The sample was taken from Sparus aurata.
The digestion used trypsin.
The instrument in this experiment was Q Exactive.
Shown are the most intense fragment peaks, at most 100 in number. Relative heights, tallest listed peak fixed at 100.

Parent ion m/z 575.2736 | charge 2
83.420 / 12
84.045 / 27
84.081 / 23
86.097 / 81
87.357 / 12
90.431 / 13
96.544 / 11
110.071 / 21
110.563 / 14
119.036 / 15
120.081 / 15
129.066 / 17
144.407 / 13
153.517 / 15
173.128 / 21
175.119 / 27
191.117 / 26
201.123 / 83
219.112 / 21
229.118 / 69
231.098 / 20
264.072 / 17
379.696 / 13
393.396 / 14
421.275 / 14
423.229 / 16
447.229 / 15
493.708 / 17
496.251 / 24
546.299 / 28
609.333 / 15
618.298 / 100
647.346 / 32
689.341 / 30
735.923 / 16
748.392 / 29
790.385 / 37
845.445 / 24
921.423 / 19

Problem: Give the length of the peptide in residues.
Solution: Number of residues: 10.

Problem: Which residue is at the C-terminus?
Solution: R, arginine.

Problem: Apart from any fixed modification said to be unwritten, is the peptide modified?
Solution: Yes, it is modified: carbamidomethylation on C9.

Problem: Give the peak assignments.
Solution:
y1+ +R: 175.12
y5+: 618.30
y6+ +A: 689.34
y7+ +T: 790.39
y8+ +M: 921.42
b2+ +VE: 229.12
a2+: 201.12
imm(E-H2O): 84.05

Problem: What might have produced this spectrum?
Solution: VEMTAPVSC(cam)R
Reliability: 99%
Competing matches: none

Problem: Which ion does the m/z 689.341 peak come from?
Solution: Peak m/z 689.341 -> y6+: the last 6 residues (APVSCR), charge 1+.

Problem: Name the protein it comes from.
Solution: Heme binding protein 2 (HEBP2, A0A671XDL5), residues 74 to 83.

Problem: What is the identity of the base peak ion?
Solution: The ion at m/z 618.298 is y5+, corresponding to the last 5 residues (PVSCR), charge 1+.